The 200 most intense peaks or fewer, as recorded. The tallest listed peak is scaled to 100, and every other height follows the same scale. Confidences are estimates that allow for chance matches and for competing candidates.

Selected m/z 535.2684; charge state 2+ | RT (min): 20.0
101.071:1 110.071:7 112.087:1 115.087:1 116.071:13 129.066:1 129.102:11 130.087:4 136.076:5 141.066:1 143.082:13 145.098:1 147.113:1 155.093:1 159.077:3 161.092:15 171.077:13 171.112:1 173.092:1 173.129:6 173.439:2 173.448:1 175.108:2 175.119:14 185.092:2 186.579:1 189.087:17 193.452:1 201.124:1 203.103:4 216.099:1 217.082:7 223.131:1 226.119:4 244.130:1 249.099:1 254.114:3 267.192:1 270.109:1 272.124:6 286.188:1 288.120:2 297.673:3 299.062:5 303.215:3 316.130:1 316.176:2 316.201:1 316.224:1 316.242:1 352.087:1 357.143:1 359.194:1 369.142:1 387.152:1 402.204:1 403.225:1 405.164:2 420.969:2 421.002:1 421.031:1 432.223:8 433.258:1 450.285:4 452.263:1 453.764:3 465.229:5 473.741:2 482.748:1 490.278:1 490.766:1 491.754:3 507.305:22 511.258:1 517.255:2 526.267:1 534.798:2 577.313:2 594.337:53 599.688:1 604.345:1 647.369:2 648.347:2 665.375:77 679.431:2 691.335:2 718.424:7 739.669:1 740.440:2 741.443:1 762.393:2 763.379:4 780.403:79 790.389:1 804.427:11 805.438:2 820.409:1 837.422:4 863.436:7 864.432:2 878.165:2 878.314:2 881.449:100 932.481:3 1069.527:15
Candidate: STTDASGFKR (prob. 0.99)
Modifications: none; Formula: C44H72N14O17; Intensity explained: 74%; Backbone bonds with an ion: 9 of 9; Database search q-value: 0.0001
What each peak is: 175.119 -> y1, 303.215 -> y2, 450.285 -> y3, 507.305 -> y4, 594.337 -> y5, 297.673 -> y5^2, 665.375 -> y6, 780.403 -> y7, 881.449 -> y8, 491.754 -> y9^2, 189.087 -> b2, 405.164 -> b4, 286.188 -> y2-NH3, 433.258 -> y3-NH3, 490.278 -> y4-NH3, 577.313 -> y5-NH3, 647.369 -> y6-H2O, 648.347 -> y6-NH3, 762.393 -> y7-H2O, 763.379 -> y7-NH3, 863.436 -> y8-H2O, 432.223 -> y8-H2O^2, 482.748 -> y9-H2O^2, 171.077 -> b2-H2O, 272.124 -> b3-H2O, 387.152 -> b4-H2O, 161.092 -> a2, 526.267 -> p-H2O^2, 1069.527 -> p, 141.066 -> internal-AS-H2O, 159.077 -> internal-AS, 175.108 -> internal-TT-CO, 185.092 -> internal-TT-H2O, 203.103 -> internal-TT, 216.099 -> internal-ASG, 217.082 -> internal-TD, 270.109 -> internal-TDA-H2O, 288.120 -> internal-TDA, 112.087 -> imm. R-NH3

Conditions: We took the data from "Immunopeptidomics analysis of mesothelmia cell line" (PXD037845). The sample was prepared from Homo sapiens. Protease treatment was omitted before the peptides were measured. The instrument was Orbitrap Fusion.